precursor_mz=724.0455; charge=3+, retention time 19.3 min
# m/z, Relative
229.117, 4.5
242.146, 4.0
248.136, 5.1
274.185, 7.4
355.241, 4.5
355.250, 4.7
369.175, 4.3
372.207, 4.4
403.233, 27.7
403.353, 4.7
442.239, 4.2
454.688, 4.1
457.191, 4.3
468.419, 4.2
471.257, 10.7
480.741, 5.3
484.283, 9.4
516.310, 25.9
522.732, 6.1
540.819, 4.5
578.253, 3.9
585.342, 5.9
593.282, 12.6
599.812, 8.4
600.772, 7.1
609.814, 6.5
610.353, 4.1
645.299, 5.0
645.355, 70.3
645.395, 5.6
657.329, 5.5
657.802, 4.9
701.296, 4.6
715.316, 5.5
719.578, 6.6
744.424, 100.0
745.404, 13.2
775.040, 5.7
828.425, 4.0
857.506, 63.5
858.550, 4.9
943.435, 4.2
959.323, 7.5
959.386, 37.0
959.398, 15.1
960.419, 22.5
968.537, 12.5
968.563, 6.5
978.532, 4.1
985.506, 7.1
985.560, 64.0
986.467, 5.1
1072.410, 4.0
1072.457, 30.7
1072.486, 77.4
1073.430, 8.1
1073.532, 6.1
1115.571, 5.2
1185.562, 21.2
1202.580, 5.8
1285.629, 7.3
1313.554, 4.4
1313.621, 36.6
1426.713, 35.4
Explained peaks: {"y2 +VR": 274.185, "y3 +E": 403.233, "y4 +L": 516.310, "y5 +E": 645.355, "y6 +V": 744.424, "y7 +L": 857.506, "y8 +Q": 985.560, "b4": 471.257, "b8": 959.398, "b9 +L": 1072.486, "b10 +L": 1185.562, "b10^2": 593.282, "b11 +Q": 1313.621, "b12 +L": 1426.713, "y8-17": 968.537, "y8-18^2": 484.283, "y9-18^2": 540.819, "a11": 1285.629, "internal VE": 229.117}
Interpretation: KDQVDDEELLQLVELEVR (prob. 0.99)
Formula: C93H156N24O35 | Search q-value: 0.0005 | Order not fixed by the main ion series: K1-V4, D5-E8, V17-R18

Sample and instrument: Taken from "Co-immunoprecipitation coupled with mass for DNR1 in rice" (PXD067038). This sample is of Oryza sativa origin. Anti-Flag co-immunoprecipitation from ZH11/pAct::DNR1-Flag rice extract, 3xFlag peptide elution, SDS-PAGE, in-gel trypsin digestion; nanoLC (UltiMate 3000) Q-Exactive HF-X DDA, Mascot search. Conditions of this sample: strain: Zhonghua 11; genotype: pAct::DNR1-Flag transgenic; treatment: anti-Flag co-immunoprecipitation of DNR1-Flag; extract: anti-Flag immunoprecipitate, gel band. Digested with trypsin. The experiment used CID for fragmentation.